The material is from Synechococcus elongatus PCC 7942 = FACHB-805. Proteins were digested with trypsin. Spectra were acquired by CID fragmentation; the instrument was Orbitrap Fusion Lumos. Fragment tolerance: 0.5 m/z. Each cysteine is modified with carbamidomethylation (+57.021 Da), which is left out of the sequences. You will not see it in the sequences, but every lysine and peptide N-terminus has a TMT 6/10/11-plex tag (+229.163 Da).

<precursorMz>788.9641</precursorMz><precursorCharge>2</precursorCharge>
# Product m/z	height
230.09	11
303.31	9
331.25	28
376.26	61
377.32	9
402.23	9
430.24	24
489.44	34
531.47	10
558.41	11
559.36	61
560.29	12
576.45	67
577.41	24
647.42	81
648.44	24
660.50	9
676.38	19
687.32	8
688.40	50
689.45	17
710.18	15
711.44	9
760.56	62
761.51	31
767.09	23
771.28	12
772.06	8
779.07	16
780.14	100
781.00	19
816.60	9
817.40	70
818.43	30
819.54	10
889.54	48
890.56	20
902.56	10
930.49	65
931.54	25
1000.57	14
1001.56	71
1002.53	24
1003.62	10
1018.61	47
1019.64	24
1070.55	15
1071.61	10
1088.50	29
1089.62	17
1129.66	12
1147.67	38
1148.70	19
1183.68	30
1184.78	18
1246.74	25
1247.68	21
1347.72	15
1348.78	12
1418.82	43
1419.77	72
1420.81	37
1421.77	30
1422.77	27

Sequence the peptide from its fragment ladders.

Precursor: m/z 788.9641; charge: 2+; neutral mass: 1575.914 Da.

y-ion ladder, read starting at the C-terminus, from H2O plus a proton (19.018):
y1 376.26: +357.24 = K(+229.16)
y2 489.44: +113.18 = L/I
y3 576.45: +87.01 = S
y4 647.42: +70.97 = A
y5 760.56: +113.14 = L/I
y6 889.54: +128.98 = E
y7 1018.61: +129.07 = E
y8 1147.67: +129.06 = E
y9 1246.74: +99.07 = V
Interval from the last y ion to the full peptide (MH+): 330.18 = T with the terminal +229.16

Starting from a proton (1.007), the b series reads from the N-terminus:
b1 331.25: +330.24 = T with the terminal +229.16
b2 430.24: +98.99 = V
b3 559.36: +129.12 = E
b4 688.40: +129.04 = E
b5 817.40: +129.00 = E
b6 930.49: +113.09 = L/I
b7 1001.56: +71.07 = A
b8 1088.50: +86.94 = S
End of the b ladder to MH+ - H2O: 470.41 = a gap that may be K(+229.16) + L/I (this step gives no order)

TVEEELASLK, calculated mass 1575.913 Da, is the peptide that was matched. The mass differences alone cannot distinguish L from I.

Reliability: 99%
Peak labels: 780.14 p-H2O++, 647.42 y4, 1001.56 b7, 817.40 b5, 576.45 y3, 930.49 b6, 760.56 y5, 376.26 y1, 559.36 b3, 688.40 b4, 889.54 y6, 1018.61 y7, 1147.67 y8, 489.44 y2, 761.51 y5 M+1, 1183.68 b9-H2O, 818.43 b5 M+1, 1088.50 b8, 331.25 b1, 931.54 b6 M+1, 1246.74 y9, 1019.64 y7 M+1, 648.44 y4 M+1, 577.41 y3 M+1, 1002.53 b7 M+1, 430.24 b2, 1247.68 y9 M+1, 890.56 y6 M+1, 1148.70 y8 M+1, 1184.78 b9-H2O M+1, 1089.62 b8 M+1, 689.45 b4 M+1, 1070.55 b8-H2O, 1000.57 y7-H2O, 1129.66 y8-H2O, 560.29 b3 M+1, 558.41 y3-H2O, 1071.61 b8-H2O M+1, 902.56 a6, 531.47 a3, 402.23 a2, 377.32 y1 M+1, 303.31 a1